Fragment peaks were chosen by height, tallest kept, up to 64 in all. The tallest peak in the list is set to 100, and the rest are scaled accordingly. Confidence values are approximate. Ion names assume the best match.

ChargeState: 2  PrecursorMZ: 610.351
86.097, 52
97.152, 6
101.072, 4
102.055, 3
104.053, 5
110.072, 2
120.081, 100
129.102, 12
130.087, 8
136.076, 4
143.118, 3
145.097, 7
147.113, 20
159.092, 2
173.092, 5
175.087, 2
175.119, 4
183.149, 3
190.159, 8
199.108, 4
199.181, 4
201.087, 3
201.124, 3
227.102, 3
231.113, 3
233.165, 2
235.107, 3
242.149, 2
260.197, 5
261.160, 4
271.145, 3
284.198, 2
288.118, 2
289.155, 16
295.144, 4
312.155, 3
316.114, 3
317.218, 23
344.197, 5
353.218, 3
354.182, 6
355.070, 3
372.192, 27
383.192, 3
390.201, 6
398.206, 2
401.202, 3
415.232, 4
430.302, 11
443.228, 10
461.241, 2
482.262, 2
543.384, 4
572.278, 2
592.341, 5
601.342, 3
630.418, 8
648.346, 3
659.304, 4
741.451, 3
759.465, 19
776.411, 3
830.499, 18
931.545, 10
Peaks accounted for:
147.113 y1 +K
260.197 y2 +L
317.218 y3 +G
430.302 y4 +I
543.384 y5 +L
630.418 y6 +S
759.465 y7 +E
830.499 y8 +A
931.545 y9 +T
289.155 b2 +(fo)-LF
390.201 b3 +T
461.241 b4 +A
129.102 y1-H2O
130.087 y1-NH3
741.451 y7-H2O
271.145 b2-H2O
372.192 b3-H2O
443.228 b4-H2O
659.304 b6-H2O
261.160 a2
601.342 parent-H2O++
145.097 internal TA-CO
173.092 internal TA
201.087 internal AE
201.124 internal SL
284.198 internal LIG
288.118 internal AES
401.202 internal AESL
86.097 L/I immonium
102.055 E immonium
120.081 F immonium
Peptide matches:
1. (fo)-LFTAESLIGLK, high
Chemical formula: C57H94N12O17; Calculated monoisotopic mass: 1218.6860 Da; Bonds covered: 9 of 10; Taxon: Mus musculus; Order not shown by the fragments: L1-F2

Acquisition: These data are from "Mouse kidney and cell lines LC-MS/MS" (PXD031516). This one is from Mus musculus. Sample conditions: genotype: wild type. Enzymatic digestion was performed using trypsin. MS2 fragmentation method: HCD.